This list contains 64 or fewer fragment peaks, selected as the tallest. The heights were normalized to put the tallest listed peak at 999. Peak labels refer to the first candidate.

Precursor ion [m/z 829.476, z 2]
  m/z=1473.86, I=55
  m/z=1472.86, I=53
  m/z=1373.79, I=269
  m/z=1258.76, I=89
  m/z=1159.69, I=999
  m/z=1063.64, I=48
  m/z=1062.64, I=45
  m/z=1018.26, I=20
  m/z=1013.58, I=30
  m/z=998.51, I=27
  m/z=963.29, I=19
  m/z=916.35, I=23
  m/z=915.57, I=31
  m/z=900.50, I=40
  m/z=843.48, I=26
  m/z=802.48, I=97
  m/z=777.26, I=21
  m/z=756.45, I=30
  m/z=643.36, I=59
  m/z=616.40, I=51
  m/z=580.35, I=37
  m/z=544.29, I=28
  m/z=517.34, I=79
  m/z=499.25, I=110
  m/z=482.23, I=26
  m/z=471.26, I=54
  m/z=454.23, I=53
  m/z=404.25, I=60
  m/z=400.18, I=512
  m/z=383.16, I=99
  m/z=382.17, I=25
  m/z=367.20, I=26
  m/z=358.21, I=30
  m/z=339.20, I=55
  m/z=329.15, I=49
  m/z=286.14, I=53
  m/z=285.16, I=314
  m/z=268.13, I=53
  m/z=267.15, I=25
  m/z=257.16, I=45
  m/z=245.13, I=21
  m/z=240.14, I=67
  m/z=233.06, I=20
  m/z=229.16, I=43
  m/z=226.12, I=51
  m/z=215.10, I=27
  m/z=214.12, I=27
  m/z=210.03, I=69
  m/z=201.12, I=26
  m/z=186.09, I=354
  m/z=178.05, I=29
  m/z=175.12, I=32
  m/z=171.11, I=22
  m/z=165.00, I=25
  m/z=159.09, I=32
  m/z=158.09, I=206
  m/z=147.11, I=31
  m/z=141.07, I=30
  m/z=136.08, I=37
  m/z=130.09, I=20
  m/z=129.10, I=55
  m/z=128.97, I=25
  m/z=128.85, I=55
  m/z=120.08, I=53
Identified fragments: y1 +K 147.11, y4 +SGI 404.25, y5 +I 517.34, y6 +V 616.40, y7 +W 802.48, y8 +L 915.57, y9 +F 1062.64, y10 +P 1159.69, y10^2 580.35, y11 +V 1258.76, y12 +D 1373.79, y13 +V 1472.86, b2 +NA 186.09, b3 +V 285.16, b4 +D 400.18, b5 +V 499.25, y1-18 129.10, y1-17 130.09, b3-18 267.15, b3-17 268.13, b4-18 382.17, b4-17 383.16, b5-17 482.23, a2 158.09, a3 257.16, a5 471.26, int(AV) 171.11, int(IS) 201.12, int(VD) 215.10, int(PF) 245.13, int(AVD) 286.14, int(PFL) 358.21, int(PFLW) 544.29, int(PFLWV) 643.36, int(PFLWVI) 756.45, immonium F 120.08, immonium W 159.09, y9 iso1 1063.64, y13 iso1 1473.86
Peptide: NAVDVPFLWVISGIK
Est. probability: 0.99
Elemental formula: C80H124N18O20 | Theoretical neutral mass: 1656.9239 Da | Backbone bonds with an ion: 11 of 14 | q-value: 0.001 | Order taken from the database: N1-A2, S12-I14

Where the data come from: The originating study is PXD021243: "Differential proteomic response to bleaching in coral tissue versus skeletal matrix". Recorded for this sample: organism: Montipora capitata; material: skeletal matrix; treatment: non-bleached. Digestion was done with trypsin. Recorded with HCD fragmentation (instrument: Q Exactive).